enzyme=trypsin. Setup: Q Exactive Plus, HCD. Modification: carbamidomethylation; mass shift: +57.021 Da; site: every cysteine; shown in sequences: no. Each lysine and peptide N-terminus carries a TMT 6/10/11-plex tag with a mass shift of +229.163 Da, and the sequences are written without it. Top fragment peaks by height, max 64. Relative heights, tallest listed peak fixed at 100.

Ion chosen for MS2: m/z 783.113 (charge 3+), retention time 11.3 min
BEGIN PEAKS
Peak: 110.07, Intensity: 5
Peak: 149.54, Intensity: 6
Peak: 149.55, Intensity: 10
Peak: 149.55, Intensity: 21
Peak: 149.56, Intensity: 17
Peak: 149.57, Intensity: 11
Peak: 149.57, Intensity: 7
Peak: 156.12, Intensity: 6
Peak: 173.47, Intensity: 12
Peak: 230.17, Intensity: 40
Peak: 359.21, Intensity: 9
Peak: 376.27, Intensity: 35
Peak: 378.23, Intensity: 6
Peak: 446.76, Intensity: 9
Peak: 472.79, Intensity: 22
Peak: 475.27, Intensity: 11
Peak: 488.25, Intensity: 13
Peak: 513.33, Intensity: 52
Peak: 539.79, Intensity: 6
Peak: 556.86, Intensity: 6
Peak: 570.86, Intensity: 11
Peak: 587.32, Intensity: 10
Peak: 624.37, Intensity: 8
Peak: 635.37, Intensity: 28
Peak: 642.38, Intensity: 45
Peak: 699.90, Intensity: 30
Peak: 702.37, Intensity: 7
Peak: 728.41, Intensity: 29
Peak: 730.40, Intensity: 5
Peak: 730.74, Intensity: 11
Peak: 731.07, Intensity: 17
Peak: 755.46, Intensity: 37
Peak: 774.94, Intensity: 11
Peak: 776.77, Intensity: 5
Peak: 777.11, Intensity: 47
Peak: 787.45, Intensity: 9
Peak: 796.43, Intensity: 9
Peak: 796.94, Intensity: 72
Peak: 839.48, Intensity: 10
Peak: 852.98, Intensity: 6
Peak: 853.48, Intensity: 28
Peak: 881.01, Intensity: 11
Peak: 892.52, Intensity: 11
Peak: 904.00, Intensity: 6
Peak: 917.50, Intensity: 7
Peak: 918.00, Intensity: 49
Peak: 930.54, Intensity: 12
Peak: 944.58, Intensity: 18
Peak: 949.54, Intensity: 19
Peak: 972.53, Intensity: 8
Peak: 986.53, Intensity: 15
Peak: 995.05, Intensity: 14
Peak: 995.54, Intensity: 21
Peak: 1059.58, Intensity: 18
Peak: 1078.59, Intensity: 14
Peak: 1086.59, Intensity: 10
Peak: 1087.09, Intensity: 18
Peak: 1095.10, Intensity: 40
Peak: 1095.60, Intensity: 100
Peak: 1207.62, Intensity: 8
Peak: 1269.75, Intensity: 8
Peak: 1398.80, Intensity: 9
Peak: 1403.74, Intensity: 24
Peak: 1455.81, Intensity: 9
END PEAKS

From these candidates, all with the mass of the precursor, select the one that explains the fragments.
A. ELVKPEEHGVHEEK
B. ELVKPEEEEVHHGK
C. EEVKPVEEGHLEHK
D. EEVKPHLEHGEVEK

The answer is C. Totals of matched b and y ions: 6 for A, 6 for B, 33 for C and 12 for D.

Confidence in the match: high
Fragment annotation:
| m/z | ion |
|---|---|
| 796.94 | b10++ |
| 513.33 | y2+ |
| 918.00 | b12++ |
| 777.11 | parent-H2O+++ |
| 642.38 | y3+ |
| 230.17 | whole tag |
| 755.46 | y4+ |
| 376.27 | y1+ |
| 699.90 | b8++ |
| 728.41 | b9++ |
| 853.48 | b11++ |
| 635.37 | b7++ |
| 1403.74 | y10+ |
| 472.79 | b4++ |
| 949.54 | y6+ |
| 944.58 | b4+ |
| 986.53 | b13++ |
| 995.05 | y13++ |
| 1078.59 | y7+ |
| 488.25 | b2+ |
| 930.54 | y12++ |
| 881.01 | y11++ |
| 570.86 | b6++ |
| 475.27 | y6++ |
| 892.52 | y5+ |
| 587.32 | b3+ |
| 359.21 | b1+ |
| 1455.81 | b9+ |
| 446.76 | y5++ |
| 1398.80 | b8+ |
| 1207.62 | y8+ |
| 1269.75 | b7+ |
| 624.37 | y3-H2O+ |
| 702.37 | y10++ |
| 378.23 | y4++ |
| 539.79 | y7++ |
| 110.07 | imm(H) |